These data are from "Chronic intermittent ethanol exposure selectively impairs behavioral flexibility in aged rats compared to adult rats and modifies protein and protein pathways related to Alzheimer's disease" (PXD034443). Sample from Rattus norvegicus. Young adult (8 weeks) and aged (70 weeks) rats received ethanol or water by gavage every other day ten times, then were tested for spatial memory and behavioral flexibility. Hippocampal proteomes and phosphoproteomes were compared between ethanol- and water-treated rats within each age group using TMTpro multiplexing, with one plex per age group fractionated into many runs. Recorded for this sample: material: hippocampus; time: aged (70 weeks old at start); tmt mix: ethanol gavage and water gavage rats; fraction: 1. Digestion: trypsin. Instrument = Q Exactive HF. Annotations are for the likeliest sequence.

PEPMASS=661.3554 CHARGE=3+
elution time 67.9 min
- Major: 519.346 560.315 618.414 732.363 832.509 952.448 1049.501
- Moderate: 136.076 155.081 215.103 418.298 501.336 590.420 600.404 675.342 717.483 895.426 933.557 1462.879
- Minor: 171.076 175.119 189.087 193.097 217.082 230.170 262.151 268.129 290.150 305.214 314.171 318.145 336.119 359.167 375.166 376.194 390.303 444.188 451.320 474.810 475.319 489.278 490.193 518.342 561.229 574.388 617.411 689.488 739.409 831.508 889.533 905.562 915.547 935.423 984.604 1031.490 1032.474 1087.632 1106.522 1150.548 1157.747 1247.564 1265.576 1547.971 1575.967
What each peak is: 175.119 is y1 | 262.151 is y2 | 376.194 is y3 | 489.278 is y4 | 560.315 is y5 | 675.342 is y6 | 732.363 is y7 | 895.426 is y8 | 952.448 is y9 | 1049.501 is y10 | 1150.548 is y11 | 1265.576 is y12 | 418.298 is b1 | 519.346 is b2 | 618.414 is b3 | 717.483 is b4 | 832.509 is b5 | 933.557 is b6 | 1087.632 is b8 | 359.167 is y3-NH3 | 935.423 is y9-NH3 | 1031.490 is y10-H2O | 1032.474 is y10-NH3 | 1247.564 is y12-H2O | 501.336 is b2-H2O | 600.404 is b3-H2O | 915.547 is b6-H2O | 390.303 is a1 | 590.420 is a3 | 689.488 is a4 | 905.562 is a6 | 155.081 is int(PG) | 189.087 is int(DT-CO) | 215.103 is int(VD) | 217.082 is int(DT) | 314.171 is int(VVD) | 318.145 is int(PGY) | 336.119 is int(YGD) | 375.166 is int(PGYG) | 490.193 is int(PGYGD) | 561.229 is int(PGYGDA) | 136.076 is Imm-Y | 305.214 is whole tag
Ranking: {"[TMTpro]-LTVVDTPGYGDAINSR": 0.99}
Monoisotopic mass: 1981.0441 Da | Precursor error: +0.1 ppm | Matched intensity: 91% | Bond coverage: 15 of 15 | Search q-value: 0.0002 | Neutral mass: 1981.044 Da | Residues the ladder does not order: none